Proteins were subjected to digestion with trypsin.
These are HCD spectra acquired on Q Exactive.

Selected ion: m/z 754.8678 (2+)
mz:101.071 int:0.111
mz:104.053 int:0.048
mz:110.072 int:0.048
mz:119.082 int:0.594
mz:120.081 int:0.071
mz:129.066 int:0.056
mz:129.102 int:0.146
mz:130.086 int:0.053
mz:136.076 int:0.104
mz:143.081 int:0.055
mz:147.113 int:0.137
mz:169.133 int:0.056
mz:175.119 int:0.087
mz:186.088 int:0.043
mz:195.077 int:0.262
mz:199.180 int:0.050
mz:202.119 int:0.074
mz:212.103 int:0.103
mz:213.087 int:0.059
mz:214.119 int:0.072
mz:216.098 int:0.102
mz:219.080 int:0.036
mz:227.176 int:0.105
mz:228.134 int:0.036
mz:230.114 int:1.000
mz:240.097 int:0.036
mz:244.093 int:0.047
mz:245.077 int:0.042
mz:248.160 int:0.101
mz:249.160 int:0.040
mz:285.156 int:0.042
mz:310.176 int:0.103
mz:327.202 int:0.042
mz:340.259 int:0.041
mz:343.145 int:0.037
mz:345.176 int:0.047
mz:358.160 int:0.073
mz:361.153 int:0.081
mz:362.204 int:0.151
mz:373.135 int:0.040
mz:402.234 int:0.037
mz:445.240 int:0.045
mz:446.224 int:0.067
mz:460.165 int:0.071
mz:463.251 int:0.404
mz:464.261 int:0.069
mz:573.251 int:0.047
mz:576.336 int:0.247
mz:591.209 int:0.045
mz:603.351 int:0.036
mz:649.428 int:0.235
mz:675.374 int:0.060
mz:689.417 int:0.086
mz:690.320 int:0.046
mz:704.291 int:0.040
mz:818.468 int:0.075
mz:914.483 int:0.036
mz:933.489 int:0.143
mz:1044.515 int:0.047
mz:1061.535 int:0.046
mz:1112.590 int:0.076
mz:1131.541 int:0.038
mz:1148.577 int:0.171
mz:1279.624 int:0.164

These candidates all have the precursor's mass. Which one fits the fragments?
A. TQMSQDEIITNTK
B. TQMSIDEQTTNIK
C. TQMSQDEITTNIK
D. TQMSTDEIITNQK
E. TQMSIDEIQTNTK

A (TQMSQDEIITNTK).

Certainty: 0.99
Identified fragments: 147.11 y1, 248.16 y2, 362.20 y3, 463.25 y4, 576.34 y5, 689.42 y6, 818.47 y7, 933.49 y8, 1061.54 y9, 1148.58 y10, 1279.62 y11, 230.11 b2, 361.15 b3, 129.10 y1-H2O, 130.09 y1-NH3, 345.18 y3-NH3, 445.24 y4-H2O, 446.22 y4-NH3, 1044.52 y9-NH3, 1131.54 y10-NH3, 212.10 b2-H2O, 213.09 b2-NH3, 343.15 b3-H2O, 202.12 a2, 199.18 internal II-CO, 216.10 internal SQ, 219.08 internal MS, 227.18 internal II, 244.09 internal QD, 245.08 internal DE, 358.16 internal DEI, 373.14 internal QDE, 460.17 internal SQDE, 101.07 immonium Q, 104.05 immonium M